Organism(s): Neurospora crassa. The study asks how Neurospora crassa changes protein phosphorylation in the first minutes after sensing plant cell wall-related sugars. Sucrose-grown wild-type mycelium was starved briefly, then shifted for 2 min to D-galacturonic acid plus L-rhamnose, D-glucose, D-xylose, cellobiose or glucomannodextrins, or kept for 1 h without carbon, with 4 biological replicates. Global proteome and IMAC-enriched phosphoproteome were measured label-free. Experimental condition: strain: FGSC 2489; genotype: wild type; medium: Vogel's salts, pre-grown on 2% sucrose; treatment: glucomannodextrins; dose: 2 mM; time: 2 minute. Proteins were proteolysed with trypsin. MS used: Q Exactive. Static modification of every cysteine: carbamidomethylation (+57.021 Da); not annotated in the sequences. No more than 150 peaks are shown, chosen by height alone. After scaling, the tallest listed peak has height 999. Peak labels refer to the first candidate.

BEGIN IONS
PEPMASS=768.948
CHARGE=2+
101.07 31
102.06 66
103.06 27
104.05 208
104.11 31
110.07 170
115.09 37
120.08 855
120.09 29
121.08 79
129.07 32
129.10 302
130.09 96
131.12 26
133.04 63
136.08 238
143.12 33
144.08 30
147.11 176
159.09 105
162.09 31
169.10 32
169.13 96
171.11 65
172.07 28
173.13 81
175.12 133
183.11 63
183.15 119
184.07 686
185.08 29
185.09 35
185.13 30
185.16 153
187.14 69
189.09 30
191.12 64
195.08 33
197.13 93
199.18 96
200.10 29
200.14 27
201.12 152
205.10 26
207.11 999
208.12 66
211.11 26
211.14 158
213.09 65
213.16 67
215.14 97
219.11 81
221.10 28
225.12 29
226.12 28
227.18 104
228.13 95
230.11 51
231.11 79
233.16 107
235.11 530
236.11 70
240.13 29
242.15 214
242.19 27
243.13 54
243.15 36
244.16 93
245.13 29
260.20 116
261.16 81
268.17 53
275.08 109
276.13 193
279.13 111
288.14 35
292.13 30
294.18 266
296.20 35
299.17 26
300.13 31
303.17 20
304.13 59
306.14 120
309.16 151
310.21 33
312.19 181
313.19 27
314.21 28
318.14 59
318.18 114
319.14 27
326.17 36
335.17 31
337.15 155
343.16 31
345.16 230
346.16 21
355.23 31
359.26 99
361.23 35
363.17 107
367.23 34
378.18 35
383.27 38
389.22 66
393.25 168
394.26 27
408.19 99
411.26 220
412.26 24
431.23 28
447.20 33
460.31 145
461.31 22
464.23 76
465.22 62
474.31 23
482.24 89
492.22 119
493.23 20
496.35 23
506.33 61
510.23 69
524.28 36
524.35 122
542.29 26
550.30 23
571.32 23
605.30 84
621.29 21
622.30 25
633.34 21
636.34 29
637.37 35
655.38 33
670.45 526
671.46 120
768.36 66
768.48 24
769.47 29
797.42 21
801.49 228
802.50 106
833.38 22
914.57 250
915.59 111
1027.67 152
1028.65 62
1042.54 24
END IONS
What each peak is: 207.11 is a2, 120.08 is immonium F, 235.11 is b2, 670.45 is y6, 129.10 is y1-H2O, 294.18 is int. PLT-H2O, 914.57 is y8, 345.16 is b4-H2O, 801.49 is y7, 411.26 is int. PLTV, 104.05 is immonium M, 276.13 is int. FAG, 312.19 is int. PLT, 147.11 is y1, 211.14 is int. PL, 185.16 is int. VL-CO, 201.12 is int. TV, 1027.67 is y9, 460.31 is y4, 671.46 is y6 iso1, 306.14 is b3, 183.15 is int. PL-CO, 492.22 is b5-H2O, 260.20 is y2, 318.18 is int. GFI, 233.16 is int. FI-CO, 363.17 is b4, 802.50 is y7 iso1, 227.18 is int. IL, 359.26 is y3, 215.14 is int. LT, 199.18 is int. IL-CO, 130.09 is y1-NH3, 197.13 is int. LT-H2O, 482.24 is a5, 605.30 is b6-H2O, 261.16 is int. FI, 173.13 is int. TV-CO, 219.11 is int. FA, 121.08 is immonium F iso1, 236.11 is b2 iso1, 187.14 is int. LT-CO, 510.23 is b5, 213.16 is int. VL, 208.12 is a2 iso1, 389.22 is int. AGFI, 191.12 is int. FA-CO, 183.11 is int. TV-H2O, 296.20 is int. LTV-H2O, 288.14 is b3-H2O, 129.07 is int. AG, 335.17 is a4, 101.07 is int. AG-CO, 245.13 is int. LM, 314.21 is int. LTV, 313.19 is int. PLT iso1, 242.19 is y2-H2O, 205.10 is int. GF, 346.16 is b4-H2O iso1, 493.23 is b5-H2O iso1
Leading candidate: SFAGFILMPLTVLK 99%
Modified residues: none; Bond coverage: 11 of 13; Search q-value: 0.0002; Source protein: Mitochondrial glycine transporter (mic-13, Q96U08); Protein's organism: Neurospora crassa; Neutral mass: 1535.881 Da; Order not shown by the fragments: S1-F2, P9-L10